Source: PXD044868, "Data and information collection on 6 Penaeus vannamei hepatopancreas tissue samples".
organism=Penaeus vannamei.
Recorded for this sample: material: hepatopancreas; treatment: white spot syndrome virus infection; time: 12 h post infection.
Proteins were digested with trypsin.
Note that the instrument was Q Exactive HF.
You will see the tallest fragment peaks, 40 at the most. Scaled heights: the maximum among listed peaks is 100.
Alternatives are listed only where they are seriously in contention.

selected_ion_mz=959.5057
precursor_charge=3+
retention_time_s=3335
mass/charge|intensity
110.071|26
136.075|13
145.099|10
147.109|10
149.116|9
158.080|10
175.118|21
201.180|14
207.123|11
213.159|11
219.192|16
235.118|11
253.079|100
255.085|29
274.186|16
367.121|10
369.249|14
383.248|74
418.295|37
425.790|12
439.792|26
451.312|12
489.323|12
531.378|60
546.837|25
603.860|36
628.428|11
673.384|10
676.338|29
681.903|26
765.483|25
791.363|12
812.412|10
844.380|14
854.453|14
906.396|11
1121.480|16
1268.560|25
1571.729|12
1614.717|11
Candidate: (+304.21)-LLPHIVN(+0.98)NVGFVFTNDDLC(+57.02)EVR - fairly confident, 90% / (+304.21)-LLPHIVNN(+0.98)VGFVFTNDDLC(+57.02)EVR - doubtful, 10%
The peaks do not settle the modification site.
Calculated monoisotopic mass: 2875.4845 Da
Error: +3.7 ppm
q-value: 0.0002
Protein match: 60S acidic ribosomal protein P0 (C7M84_022653, A0A3R7T0I1)
Taxon: Penaeus vannamei
Precursor neutral mass: 2875.495 Da
Fragment matches (first sequence):
110.07 → immonium H
175.12 → y1
207.12 → PH-CO internal
213.16 → IV internal
235.12 → PH internal
274.19 → y2
383.25 → b4(2+)
418.30 → b1
439.79 → b5(2+)
489.32 → b6(2+)
531.38 → b2
546.84 → b7(2+)
603.86 → b8(2+)
628.43 → b3
673.38 → b10-NH3(2+)
676.34 → y5
681.90 → b10(2+)
765.48 → b4
791.36 → y6
906.40 → y7
1121.48 → y9
1268.56 → y10
1571.73 → y13